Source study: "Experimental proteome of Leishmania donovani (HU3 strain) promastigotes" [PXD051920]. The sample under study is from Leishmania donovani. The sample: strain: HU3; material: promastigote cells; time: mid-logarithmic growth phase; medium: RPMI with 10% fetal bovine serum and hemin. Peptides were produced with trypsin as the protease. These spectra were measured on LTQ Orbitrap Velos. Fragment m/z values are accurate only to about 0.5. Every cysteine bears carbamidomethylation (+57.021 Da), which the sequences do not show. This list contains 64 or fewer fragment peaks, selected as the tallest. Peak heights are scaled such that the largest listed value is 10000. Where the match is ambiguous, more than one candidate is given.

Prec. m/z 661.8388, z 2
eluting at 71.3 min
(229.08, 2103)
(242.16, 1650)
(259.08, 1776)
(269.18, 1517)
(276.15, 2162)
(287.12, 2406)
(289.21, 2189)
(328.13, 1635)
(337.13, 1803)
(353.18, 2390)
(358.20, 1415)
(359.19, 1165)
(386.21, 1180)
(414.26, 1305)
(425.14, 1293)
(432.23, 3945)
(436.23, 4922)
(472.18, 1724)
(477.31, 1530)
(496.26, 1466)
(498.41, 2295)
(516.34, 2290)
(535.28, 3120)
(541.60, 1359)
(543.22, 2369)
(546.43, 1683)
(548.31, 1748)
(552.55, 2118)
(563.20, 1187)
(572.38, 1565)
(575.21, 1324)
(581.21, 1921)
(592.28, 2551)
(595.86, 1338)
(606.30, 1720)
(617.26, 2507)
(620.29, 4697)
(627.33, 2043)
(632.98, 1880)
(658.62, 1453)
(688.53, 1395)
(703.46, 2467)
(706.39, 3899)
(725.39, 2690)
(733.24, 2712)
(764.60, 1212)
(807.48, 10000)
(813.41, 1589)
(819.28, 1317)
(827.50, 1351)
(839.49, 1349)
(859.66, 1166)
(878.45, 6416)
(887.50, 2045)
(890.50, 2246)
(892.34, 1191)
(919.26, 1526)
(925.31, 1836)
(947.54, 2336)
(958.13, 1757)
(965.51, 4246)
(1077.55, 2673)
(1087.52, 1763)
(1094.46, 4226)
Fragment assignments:
  229.08 b_2
  289.21 y_3
  358.20 b_3
  436.23 y_4
  516.34 b_5
  535.28 y_5
  617.26 b_6
  706.39 y_7
  807.48 y_8
  878.45 y_9
  887.50 b_9
  965.51 y_10
  1077.55 y_11-NH3 or a_11
  1087.52 b_11-H2O
  1094.46 y_11
First choice: VEESATGNVFAAK, probability 99%
Mods: none; Molecular formula: C57H91N15O21; Error: +8.8 ppm; Share of listed intensity explained: 37%; Bond coverage: 8 of 12; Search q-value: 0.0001; Protein: non-specific serine/threonine protein kinase (CGC20_2670, A0A3Q8IFK8); Species: Leishmania donovani; Neutral mass: 1321.663 Da; Order not shown by the fragments: V1-E2, G7-N8, A11-K13